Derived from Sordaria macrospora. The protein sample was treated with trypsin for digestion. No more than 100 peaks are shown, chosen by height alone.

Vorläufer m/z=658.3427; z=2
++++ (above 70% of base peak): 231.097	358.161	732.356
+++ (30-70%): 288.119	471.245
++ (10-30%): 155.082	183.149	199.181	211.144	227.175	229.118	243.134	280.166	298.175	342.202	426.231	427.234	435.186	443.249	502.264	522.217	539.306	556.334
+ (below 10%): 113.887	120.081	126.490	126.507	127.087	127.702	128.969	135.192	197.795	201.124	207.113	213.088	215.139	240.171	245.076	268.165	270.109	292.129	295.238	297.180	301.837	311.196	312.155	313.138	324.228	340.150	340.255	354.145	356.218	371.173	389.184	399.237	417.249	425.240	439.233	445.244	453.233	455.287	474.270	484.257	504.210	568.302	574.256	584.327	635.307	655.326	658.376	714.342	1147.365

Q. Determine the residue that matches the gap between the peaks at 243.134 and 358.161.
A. That is a gap of 115.027, so it matches aspartate (D) (residue mass 115.027).

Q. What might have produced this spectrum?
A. LEDLLPLSFGPD
Estimated confidence: 99%

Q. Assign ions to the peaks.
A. Imm-F = 120.081; int(GP-CO) = 127.087; int(GP) = 155.082; int(LP-CO) = 183.149; int(LL-CO) = 199.181; int(LS) = 201.124; int(LP) = 211.144; y2-H2O = 213.088; a2 = 215.139; int(LL) = 227.175; int(DL) = 229.118; y2 = 231.097; b2 = 243.134; int(ED) = 245.076; y3-H2O = 270.109; int(PLS-H2O) = 280.166; y3 = 288.119; int(SFG) = 292.129; int(PLS) = 298.175; int(LLP) = 324.228; b3-H2O = 340.150; int(DLL) = 342.202; b3 = 358.161; int(SFGP) = 389.184; y4 = 435.186; a4 = 443.249; int(PLSF) = 445.244; b4-H2O = 453.233; b4 = 471.245; int(PLSFG) = 502.264; y5-H2O = 504.210; y5 = 522.217; a5 = 556.334; b5 = 584.327; y6 = 635.307; y7-H2O = 714.342; y7 = 732.356

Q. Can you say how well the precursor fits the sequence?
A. The theoretical value, m/z 658.3426, yields a relative error of +0.1 ppm.

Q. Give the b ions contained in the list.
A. b2, b3, b4 and b5.

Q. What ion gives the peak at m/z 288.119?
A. m/z 288.119 is assigned as y3, that is, the last 3 residues (GPD), charge 1+.